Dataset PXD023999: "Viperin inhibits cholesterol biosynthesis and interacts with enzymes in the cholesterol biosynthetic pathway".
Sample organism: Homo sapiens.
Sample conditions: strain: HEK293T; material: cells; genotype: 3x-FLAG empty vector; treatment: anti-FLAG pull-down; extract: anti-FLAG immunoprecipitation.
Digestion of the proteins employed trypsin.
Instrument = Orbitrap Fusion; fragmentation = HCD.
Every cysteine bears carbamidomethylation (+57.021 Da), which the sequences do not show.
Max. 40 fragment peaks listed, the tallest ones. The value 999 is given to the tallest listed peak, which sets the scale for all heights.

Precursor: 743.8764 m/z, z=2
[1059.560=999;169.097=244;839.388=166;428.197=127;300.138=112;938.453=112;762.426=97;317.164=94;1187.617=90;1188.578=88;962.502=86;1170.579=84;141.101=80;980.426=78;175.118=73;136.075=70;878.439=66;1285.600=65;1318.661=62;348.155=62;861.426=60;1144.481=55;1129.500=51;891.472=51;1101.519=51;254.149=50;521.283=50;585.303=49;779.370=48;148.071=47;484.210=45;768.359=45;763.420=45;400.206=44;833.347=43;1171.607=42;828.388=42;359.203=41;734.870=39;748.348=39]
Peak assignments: 175.12 = y1 +R, 521.28 = y4 +FAQ, 762.43 = y6 +IQ, 891.47 = y7 +E, 962.50 = y8 +A, 1059.56 = y9 +P, 1187.62 = y10 +Q, 1318.66 = y11 +M, 169.10 = b2 +PA, 300.14 = b3 +M, 428.20 = b4 +Q, 1170.58 = y10-NH3, 585.30 = y10-H2O++, 141.10 = a2, 734.87 = precursor-H2O++
Candidates, best first:
1. PAMQPAEIQFAQR	99%
Modifications: none
Error: -1.1 ppm
Matched intensity: 59%
Protein: Ribosomal RNA processing protein 1 homolog B (RRP1B, Q14684)
Position in protein: 3-15
Protein's organism: Homo sapiens
Termini: one end was not made by the enzyme
Residues the ladder does not order: P1-A2, I8-Q9, F10-Q12